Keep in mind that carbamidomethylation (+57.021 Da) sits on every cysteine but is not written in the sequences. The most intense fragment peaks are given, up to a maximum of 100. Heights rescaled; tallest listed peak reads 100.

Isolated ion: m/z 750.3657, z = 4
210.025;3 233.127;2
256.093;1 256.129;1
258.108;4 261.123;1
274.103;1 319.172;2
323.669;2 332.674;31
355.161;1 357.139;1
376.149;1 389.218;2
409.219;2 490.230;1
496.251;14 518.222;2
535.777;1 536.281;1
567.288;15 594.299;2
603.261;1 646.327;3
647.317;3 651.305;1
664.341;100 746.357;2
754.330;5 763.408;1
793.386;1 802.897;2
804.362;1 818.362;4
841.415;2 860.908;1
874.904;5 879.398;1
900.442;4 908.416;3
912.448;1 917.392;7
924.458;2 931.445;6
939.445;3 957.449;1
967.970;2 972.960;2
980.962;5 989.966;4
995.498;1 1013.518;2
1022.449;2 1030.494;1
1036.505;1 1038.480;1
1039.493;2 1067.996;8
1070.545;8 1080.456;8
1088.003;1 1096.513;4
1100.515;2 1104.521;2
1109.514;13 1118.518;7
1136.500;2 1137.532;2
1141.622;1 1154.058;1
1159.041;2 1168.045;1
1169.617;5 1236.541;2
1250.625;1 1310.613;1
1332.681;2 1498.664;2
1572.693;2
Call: AADPYKFDGGNSAGFHLLTGDTVPASFSR 99%
Modifications: none | Monoisotopic mass: 2997.4257 Da | Error: +2.7 ppm | Matched intensity: 70% | Measured neutral mass: 2997.434 Da | Stretches of unproven order: A1-D3, K6-F7, S12-F15, G20-D21, F27-R29
Fragment ions: [(233.127, "int(PY-CO)"), (256.093, "int(TGD-H2O)"), (256.129, "int(PAS)"), (258.108, "b3"), (261.123, "int(PY)"), (274.103, "int(TGD)"), (332.674, "y6++"), (355.161, "b4"), (376.149, "int(DPY)"), (389.218, "int(PYK)"), (409.219, "y3"), (490.230, "a5"), (496.251, "y4"), (518.222, "b5"), (567.288, "y5"), (603.261, "b12-H2O++"), (647.317, "y6-NH3"), (664.341, "y6"), (763.408, "y7"), (793.386, "b7"), (818.362, "b16++"), (874.904, "b17++"), (908.416, "b8"), (931.445, "b18++"), (972.960, "b19-H2O++"), (1022.449, "b10"), (1036.505, "y10"), (1067.996, "b21++"), (1109.514, "b22-H2O++"), (1118.518, "b22++"), (1136.500, "b11"), (1159.041, "b23-H2O++"), (1168.045, "b23++"), (1250.625, "y12"), (1498.664, "b15")]

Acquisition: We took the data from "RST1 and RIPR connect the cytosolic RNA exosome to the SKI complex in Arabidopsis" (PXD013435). The sample was obtained from Arabidopsis thaliana. Experimental condition: strain: Col-0; material: flower buds. Cleavage enzyme: trypsin. The spectra were recorded on Q Exactive.